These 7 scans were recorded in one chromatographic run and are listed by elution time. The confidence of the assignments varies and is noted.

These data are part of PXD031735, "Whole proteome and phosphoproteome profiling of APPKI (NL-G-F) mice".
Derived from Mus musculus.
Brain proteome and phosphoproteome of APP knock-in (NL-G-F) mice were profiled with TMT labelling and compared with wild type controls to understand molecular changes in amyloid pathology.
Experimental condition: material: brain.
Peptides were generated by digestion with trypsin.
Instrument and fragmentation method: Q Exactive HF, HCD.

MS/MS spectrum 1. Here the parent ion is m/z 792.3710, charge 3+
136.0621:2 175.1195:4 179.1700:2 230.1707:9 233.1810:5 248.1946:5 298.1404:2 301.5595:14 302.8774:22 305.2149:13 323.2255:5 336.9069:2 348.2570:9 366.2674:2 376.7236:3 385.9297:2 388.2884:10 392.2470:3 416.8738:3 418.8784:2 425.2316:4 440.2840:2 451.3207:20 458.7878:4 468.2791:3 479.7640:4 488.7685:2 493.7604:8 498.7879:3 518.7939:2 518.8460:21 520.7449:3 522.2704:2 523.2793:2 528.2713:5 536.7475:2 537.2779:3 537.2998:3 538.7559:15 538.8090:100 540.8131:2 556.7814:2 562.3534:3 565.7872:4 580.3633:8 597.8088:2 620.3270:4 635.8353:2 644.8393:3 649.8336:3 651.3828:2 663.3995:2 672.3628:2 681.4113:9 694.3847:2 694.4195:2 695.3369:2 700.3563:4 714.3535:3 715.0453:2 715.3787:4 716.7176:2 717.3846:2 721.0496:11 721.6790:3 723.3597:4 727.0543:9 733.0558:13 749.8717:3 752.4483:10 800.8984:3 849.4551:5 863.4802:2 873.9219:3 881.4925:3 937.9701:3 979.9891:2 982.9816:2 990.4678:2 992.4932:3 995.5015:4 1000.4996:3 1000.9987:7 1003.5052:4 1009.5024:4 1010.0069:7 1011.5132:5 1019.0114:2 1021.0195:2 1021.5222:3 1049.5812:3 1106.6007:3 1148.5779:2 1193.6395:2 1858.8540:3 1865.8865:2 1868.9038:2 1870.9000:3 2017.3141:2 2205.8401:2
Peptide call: [TMTpro]-YSRS[Phospho]S[Phospho]HSGPAEATEK[TMTpro] (prob. 0.50) or [TMTpro]-YS[Phospho]RSS[Phospho]HSGPAEATEK[TMTpro] (prob. 0.20) or [TMTpro]-YS[Phospho]RS[Phospho]SHSGPAEATEK[TMTpro] (prob. 0.15) or [TMTpro]-YSRS[Phospho]SHS[Phospho]GPAEATEK[TMTpro] (prob. 0.10)
Ions assigned under the best match: y1 = 451.3207, intact tag = 305.2149, y4 = 752.4483, y3 = 681.4113, y2 = 580.3633, y11-H3PO4++ = 700.3563, b1 = 468.2791, b2-H2O = 537.2998, y8 = 1106.6007, y4++ = 376.7236, y2-H2O = 562.3534, y5 = 881.4925, y7 = 1049.5812, y3-H2O = 663.3995, y9 = 1193.6395, a1 = 440.2840, b3-NH3 = 694.3847, y5-H2O = 863.4802

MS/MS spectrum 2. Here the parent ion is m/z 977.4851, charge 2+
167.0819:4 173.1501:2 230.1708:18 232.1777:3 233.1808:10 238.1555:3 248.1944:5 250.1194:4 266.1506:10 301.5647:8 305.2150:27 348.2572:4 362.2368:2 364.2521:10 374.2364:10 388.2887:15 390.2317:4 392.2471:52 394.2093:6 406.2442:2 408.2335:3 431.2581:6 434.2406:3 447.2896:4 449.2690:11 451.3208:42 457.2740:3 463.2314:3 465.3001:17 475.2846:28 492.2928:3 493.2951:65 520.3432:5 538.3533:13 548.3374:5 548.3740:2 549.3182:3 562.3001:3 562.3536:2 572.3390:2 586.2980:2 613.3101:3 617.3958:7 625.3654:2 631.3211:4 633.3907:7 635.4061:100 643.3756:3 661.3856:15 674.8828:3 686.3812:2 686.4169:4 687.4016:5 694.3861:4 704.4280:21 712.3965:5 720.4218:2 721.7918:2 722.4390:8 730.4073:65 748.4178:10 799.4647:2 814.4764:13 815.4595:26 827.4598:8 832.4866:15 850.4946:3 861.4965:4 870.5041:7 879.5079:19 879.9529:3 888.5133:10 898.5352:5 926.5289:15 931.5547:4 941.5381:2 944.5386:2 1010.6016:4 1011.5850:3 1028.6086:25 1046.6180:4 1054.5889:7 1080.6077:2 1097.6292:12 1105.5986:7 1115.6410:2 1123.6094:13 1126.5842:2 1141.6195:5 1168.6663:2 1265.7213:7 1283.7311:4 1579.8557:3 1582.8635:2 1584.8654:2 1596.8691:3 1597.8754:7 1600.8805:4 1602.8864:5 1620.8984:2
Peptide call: [TMTpro]-STPAS[Phospho]PVQS[Phospho]PSK[TMTpro] (prob. 0.98)
PTMs: a TMTpro tag on the N-terminus, phosphorylation on S5, phosphorylation on S9 and a TMTpro tag on K12
Ions assigned: y3 = 635.4061, b5-H3PO4 = 730.4073, b2 = 493.2951, b1 = 392.2471, y1 = 451.3208, b2-H2O = 475.2846, intact tag = 305.2150, y7-H3PO4 = 1028.6086, y4-H3PO4 = 704.4280, a2 = 465.3001, b4 = 661.3856, y5-H3PO4 = 832.4866, b7-H3PO4 = 926.5289, y2 = 538.3533, a1 = 364.2521, b6-H3PO4 = 827.4598, a4 = 633.3907, y3-H2O = 617.3958, b8-H3PO4 = 1054.5889, y2-H2O = 520.3432, y6-H3PO4 = 931.5547, b4-H2O = 643.3756, a3 = 562.3536, b3-H2O = 572.3390, y7 = 1126.5842

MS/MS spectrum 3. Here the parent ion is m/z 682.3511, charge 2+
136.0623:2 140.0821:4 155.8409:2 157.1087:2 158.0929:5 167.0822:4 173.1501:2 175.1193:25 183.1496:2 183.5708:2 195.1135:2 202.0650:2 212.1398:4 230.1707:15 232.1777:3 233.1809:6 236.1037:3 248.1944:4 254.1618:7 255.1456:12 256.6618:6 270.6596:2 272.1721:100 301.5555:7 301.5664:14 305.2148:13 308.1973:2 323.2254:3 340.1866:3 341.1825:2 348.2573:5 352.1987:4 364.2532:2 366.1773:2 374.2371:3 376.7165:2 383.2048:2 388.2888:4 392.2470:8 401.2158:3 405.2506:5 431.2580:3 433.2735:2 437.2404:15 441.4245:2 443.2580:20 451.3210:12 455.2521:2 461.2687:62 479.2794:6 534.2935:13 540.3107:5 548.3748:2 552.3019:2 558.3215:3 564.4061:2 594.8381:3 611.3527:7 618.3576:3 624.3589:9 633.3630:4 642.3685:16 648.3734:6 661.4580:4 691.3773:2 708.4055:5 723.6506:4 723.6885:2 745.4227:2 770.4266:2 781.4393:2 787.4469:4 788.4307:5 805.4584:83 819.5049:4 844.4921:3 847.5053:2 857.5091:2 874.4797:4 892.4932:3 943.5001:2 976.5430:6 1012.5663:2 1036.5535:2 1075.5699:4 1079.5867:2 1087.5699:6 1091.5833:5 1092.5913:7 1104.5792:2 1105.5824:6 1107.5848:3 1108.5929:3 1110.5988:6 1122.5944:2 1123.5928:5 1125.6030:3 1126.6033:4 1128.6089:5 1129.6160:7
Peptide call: [TMTpro]-SS[Phospho]PPPLEPR (prob. 0.95)
PTMs: a TMTpro tag on the N-terminus and phosphorylation on S2
Ions assigned: y2 = 272.1721, y7 = 805.4584, b2-H3PO4 = 461.2687, y1 = 175.1193, internal PPLE = 437.2404, intact tag = 305.2148, internal PPPLE = 534.2935, y2-NH3 = 255.1456, b1 = 392.2470, y5 = 611.3527, y2-H2O = 254.1618, y7-NH3 = 788.4307, y1-NH3 = 158.0929, y6 = 708.4055, internal PPPL = 405.2506, precursor-H3PO4++ = 633.3630, y7-H2O = 787.4469, y8-H3PO4 = 874.4797, b3-H3PO4 = 558.3215, internal PLE = 340.1866, y3 = 401.2158, y1-H2O = 157.1087, internal PPL = 308.1973, y6-NH3 = 691.3773, y3-H2O = 383.2048, a1 = 364.2532, internal PP = 195.1135

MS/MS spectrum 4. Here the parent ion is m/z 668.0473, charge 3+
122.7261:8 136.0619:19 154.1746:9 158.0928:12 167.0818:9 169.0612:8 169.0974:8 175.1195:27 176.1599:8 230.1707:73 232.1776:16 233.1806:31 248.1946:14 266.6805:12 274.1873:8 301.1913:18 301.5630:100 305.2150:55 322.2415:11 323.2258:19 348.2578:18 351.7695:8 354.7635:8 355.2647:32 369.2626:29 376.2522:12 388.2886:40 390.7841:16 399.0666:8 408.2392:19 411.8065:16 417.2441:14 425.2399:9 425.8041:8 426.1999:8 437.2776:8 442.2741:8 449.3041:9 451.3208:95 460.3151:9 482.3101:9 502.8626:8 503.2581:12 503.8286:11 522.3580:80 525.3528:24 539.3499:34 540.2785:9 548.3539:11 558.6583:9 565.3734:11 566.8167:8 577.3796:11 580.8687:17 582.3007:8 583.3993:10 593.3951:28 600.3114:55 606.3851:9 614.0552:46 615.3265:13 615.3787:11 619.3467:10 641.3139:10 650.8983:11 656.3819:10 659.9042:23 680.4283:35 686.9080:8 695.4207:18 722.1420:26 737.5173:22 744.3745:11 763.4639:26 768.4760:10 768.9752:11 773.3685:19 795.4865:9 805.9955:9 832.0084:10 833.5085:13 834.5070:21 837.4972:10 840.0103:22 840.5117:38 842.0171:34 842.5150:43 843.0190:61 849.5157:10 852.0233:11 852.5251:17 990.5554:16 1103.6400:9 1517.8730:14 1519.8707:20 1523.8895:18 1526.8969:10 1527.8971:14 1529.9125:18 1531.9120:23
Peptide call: [TMTpro]-K[TMTpro]LS[Phospho]SAM[Oxidation]SAAK[TMTpro] (prob. 0.90) or [TMTpro]-K[TMTpro]LSS[Phospho]AM[Oxidation]SAAK[TMTpro] (prob. 0.05)
PTMs: a TMTpro tag on the N-terminus, a TMTpro tag on K1, phosphorylation on S3, oxidation on M6 and a TMTpro tag on K10
Ions assigned under the best match: y1 = 451.3208, y2 = 522.3580, intact tag = 305.2150, y4 = 680.4283, b5-H3PO4++ = 539.3499, b1++ = 369.2626, y3 = 593.3951, y5-CH4SO = 763.4639, b1 = 737.5173, y6-CH4SO = 834.5070, b4-H3PO4++ = 503.8286, b7-H3PO4++ = 656.3819, b3-H3PO4++ = 460.3151, b2++ = 425.8041

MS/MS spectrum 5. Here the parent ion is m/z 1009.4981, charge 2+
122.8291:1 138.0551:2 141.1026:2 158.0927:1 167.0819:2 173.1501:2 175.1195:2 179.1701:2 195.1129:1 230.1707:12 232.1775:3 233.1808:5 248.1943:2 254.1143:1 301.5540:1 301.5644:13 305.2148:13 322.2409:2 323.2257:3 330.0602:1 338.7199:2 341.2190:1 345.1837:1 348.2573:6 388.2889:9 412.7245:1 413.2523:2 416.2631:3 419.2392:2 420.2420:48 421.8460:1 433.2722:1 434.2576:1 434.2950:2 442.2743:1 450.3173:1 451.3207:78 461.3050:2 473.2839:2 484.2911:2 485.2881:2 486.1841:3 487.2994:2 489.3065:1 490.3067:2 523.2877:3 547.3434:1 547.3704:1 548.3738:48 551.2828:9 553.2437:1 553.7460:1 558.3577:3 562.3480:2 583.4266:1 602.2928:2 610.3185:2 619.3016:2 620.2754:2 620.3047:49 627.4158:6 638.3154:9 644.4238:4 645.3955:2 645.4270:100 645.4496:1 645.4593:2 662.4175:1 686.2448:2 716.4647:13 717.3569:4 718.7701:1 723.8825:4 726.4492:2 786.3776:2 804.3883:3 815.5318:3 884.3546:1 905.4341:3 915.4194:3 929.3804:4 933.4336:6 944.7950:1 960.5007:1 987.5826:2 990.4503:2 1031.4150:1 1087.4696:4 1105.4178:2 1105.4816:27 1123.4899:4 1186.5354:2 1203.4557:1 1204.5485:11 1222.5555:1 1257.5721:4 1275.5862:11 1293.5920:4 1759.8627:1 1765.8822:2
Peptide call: [TMTpro]-DMS[Phospho]PSEGDVAPPK[TMTpro] (prob. 0.75) or [TMTpro]-DMSPS[Phospho]EGDVAPPK[TMTpro] (prob. 0.20)
Ions assigned under the best match: y3 = 645.4270, y1 = 451.3207, b3-H3PO4 = 620.3047, b1 = 420.2420, y2 = 548.3738, b8-H3PO4 = 1105.4816, intact tag = 305.2148, y4 = 716.4647, b9-H3PO4 = 1204.5485, b10-H3PO4 = 1275.5862, b2 = 551.2828, b6-H3PO4 = 933.4336, y3-H2O = 627.4158, b4-H3PO4 = 717.3569, y5 = 815.5318, a2 = 523.2877, b5-H3PO4 = 804.3883, internal PSEGD = 486.1841, b7-H3PO4 = 990.4503, y7-H2O++ = 485.2881, y7 = 987.5826, y1-NH3 = 434.2950, b8 = 1203.4557, b5-H2O = 884.3546, precursor-H3PO4++ = 960.5007, b6 = 1031.4150, internal PP = 195.1129

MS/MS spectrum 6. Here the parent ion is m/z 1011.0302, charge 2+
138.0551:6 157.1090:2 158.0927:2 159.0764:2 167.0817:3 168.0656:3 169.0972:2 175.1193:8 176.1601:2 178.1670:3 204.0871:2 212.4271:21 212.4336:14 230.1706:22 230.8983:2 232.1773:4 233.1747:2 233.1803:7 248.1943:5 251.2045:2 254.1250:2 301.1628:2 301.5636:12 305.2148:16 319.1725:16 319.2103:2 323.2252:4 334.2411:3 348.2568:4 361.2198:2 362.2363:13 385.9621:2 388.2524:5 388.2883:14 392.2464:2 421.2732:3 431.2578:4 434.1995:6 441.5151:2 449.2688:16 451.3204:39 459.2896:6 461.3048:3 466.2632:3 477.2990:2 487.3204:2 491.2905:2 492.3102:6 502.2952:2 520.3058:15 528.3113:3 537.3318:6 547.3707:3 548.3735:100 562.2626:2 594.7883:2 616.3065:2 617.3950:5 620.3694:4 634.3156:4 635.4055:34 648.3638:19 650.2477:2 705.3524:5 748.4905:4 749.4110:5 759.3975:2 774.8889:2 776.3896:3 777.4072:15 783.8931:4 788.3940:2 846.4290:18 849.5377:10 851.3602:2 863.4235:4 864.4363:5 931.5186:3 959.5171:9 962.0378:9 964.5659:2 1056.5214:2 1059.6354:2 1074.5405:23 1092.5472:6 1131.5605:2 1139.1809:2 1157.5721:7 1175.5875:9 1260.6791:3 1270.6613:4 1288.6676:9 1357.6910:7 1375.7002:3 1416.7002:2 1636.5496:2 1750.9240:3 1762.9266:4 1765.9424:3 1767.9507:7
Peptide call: [TMTpro]-GSAQES[Phospho]LDTISPK[TMTpro] (prob. 0.98)
PTMs: a TMTpro tag on the N-terminus, phosphorylation on S6 and a TMTpro tag on K13
Ions assigned: y2 = 548.3735, y1 = 451.3204, y3 = 635.4055, b8-H3PO4 = 1074.5405, b4 = 648.3638, b6-H3PO4 = 846.4290, intact tag = 305.2148, b2 = 449.2688, b3 = 520.3058, b5 = 777.4072, b1 = 362.2363, y5 = 849.5377, precursor-H3PO4++ = 962.0378, b9-H3PO4 = 1175.5875, b10-H3PO4 = 1288.6676, b7-H3PO4 = 959.5171, a3 = 492.3102, a5 = 749.4110, y3-H2O = 617.3950, b2-H2O = 431.2578, a4 = 620.3694, y4 = 748.4905, a2 = 421.2732, a1 = 334.2411, b11-H3PO4 = 1375.7002, y6 = 964.5659, b3-H2O = 502.2952, y7-H2O = 1059.6354, b5-H2O = 759.3975, internal SA = 159.0764

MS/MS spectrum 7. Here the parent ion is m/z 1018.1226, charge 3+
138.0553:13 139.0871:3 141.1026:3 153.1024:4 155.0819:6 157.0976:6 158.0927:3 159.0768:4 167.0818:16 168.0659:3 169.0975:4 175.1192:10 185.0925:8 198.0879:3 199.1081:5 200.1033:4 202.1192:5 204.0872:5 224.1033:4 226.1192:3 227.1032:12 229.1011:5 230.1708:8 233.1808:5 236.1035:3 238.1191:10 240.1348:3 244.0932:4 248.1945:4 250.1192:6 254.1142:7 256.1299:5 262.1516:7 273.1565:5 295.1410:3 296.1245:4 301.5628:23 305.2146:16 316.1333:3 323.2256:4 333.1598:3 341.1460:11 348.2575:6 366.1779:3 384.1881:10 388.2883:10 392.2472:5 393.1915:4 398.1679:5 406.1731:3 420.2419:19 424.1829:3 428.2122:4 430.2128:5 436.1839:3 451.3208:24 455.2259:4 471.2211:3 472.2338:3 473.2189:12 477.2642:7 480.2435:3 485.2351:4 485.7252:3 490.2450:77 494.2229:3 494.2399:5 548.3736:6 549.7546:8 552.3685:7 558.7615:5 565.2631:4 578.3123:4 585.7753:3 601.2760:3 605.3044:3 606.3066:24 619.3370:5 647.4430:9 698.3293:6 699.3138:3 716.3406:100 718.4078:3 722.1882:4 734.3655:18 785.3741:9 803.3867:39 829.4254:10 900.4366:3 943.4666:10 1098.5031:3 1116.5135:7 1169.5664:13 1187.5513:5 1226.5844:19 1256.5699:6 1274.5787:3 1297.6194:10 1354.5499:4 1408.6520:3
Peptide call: [TMTpro]-DGEQS[Phospho]PSEASPSAQAGPENIPEPMSR (prob. 0.95)
PTMs: a TMTpro tag on the N-terminus and phosphorylation on S5
Ions assigned: y6 = 716.3406, y4 = 490.2450, b5-H3PO4 = 803.3867, b3 = 606.3066, y11 = 1226.5844, b1 = 420.2419, b4 = 734.3655, intact tag = 305.2146, internal PS-H2O = 167.0818, y10 = 1169.5664, y4-NH3 = 473.2189, internal PE = 227.1032, internal PEN = 341.1460, y7 = 829.4254, y12 = 1297.6194, y8 = 943.4666, internal ASP-H2O = 238.1191, y1 = 175.1192, internal PSAQ = 384.1881, internal PS = 185.0925, b8-H3PO4 = 1116.5135, b2 = 477.2642, y2 = 262.1516, internal GP = 155.0819, internal PS-CO = 157.0976, y6-H2O = 698.3293, b9-H3PO4 = 1187.5513, internal ASP = 256.1299, internal PM = 229.1011, a1 = 392.2472, internal GPEN = 398.1679, internal PE-CO = 199.1081, internal AS = 159.0768, internal AQ = 200.1033, internal EN = 244.0932, y3 = 393.1915, b10-H2O = 1354.5499, a3 = 578.3123, internal PSAQA = 455.2259, y1-NH3 = 158.0927, b10-H3PO4 = 1274.5787, internal AGP = 226.1192, y6-NH3 = 699.3138, y8++ = 472.2338, y13-NH3 = 1408.6520, internal PMS = 316.1333, y5-H2O = 601.2760, b6-H3PO4 = 900.4366